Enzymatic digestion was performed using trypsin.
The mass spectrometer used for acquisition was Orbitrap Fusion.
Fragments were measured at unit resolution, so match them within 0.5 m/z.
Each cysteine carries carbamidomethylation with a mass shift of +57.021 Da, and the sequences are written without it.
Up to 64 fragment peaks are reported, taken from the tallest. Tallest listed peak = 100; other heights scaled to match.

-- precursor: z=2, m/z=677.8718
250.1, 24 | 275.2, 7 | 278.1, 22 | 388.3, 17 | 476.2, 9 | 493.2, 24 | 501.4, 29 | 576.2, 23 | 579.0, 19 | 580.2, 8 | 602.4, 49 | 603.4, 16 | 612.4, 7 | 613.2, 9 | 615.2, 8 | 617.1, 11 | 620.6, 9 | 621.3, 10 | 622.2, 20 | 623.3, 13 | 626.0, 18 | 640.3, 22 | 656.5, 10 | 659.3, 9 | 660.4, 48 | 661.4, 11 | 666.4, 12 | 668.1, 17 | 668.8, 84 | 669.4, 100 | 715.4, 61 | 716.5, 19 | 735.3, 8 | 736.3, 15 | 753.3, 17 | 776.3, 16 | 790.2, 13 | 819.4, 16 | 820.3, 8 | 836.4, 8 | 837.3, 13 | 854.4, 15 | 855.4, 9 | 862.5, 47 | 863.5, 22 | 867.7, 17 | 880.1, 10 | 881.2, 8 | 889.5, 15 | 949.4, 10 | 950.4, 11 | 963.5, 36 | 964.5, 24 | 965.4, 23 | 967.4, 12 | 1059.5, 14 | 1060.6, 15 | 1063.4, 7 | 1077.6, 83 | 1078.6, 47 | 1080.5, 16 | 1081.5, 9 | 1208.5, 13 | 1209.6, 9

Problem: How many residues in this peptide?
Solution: The peptide has 11 residues.

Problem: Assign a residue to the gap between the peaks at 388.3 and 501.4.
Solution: Subtraction gives 113.1, which matches the residue mass of leucine or isoleucine (L/I) (113.1).

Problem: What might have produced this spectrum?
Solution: NYNTFLTLIQK 99%

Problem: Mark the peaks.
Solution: 250.1 is a2+, 275.2 is y2+, 278.1 is b2+, 388.3 is y3+, 476.2 is b4-NH3+, 493.2 is b4+, 501.4 is y4+, 602.4 is y5+, 603.4 is y5+ M+1, 622.2 is b5-H2O+, 640.3 is b5+, 668.8 is parent-H2O++, 715.4 is y6+, 716.5 is y6+ M+1, 735.3 is b6-H2O+, 736.3 is b6-NH3+, 753.3 is b6+, 836.4 is b7-H2O+, 837.3 is b7-NH3+, 854.4 is b7+, 855.4 is b7+ M+1, 862.5 is y7+, 863.5 is y7+ M+1, 949.4 is b8-H2O+, 950.4 is b8-NH3+, 963.5 is y8+, 964.5 is y8+ M+1, 967.4 is b8+, 1060.6 is y9-NH3+, 1063.4 is b9-NH3+, 1077.6 is y9+, 1078.6 is y9+ M+1, 1080.5 is b9+, 1081.5 is b9+ M+1, 1208.5 is b10+, 1209.6 is b10+ M+1